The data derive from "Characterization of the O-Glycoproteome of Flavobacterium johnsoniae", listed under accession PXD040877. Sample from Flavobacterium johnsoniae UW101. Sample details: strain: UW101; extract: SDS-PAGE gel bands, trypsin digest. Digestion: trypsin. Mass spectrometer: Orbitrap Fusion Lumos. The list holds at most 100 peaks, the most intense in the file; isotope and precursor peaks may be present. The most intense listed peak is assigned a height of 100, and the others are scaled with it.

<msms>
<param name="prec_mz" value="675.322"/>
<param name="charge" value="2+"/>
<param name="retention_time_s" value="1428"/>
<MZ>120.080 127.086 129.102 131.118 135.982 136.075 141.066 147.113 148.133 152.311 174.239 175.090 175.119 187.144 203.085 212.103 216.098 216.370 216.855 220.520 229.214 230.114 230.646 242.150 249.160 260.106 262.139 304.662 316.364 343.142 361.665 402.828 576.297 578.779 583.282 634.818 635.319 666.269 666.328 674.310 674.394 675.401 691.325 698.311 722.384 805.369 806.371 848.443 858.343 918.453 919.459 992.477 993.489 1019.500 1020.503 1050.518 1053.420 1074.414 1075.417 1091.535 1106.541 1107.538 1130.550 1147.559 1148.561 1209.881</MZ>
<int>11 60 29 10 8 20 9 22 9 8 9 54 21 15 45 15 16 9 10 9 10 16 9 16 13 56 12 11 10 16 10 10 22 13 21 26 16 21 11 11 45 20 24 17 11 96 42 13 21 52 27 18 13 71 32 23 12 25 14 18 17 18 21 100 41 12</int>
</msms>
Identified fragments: 147.113 is y(1), 262.139 is y(2), 576.297 is y(5), 691.325 is y(6), 805.369 is y(7), 918.453 is y(8), 1019.500 is y(9), 1147.559 is y(11), 203.085 is b(2), 260.106 is b(3), 129.102 is y(1)-H2O, 175.090 is a(2), 212.103 is int GAT-H2O, 216.098 is int NT, 230.114 is int GAT, 806.371 is y(7) isotope, 919.459 is y(8) isotope, 1020.503 is y(9) isotope, 1148.561 is y(11) isotope
Matches:
1. AMGATINDNTVDK	confident, 99%
Formula: C54H92N16O22S
Theoretical neutral mass: 1348.6293 Da
Intensity explained: 51%
Cleavages seen: 9 of 12
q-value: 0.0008
Protein match: Leucine dehydrogenase (Fjoh_2201, A5FHT8)
Location: 277-289
Order not shown by the fragments: A1-M2, N9-V11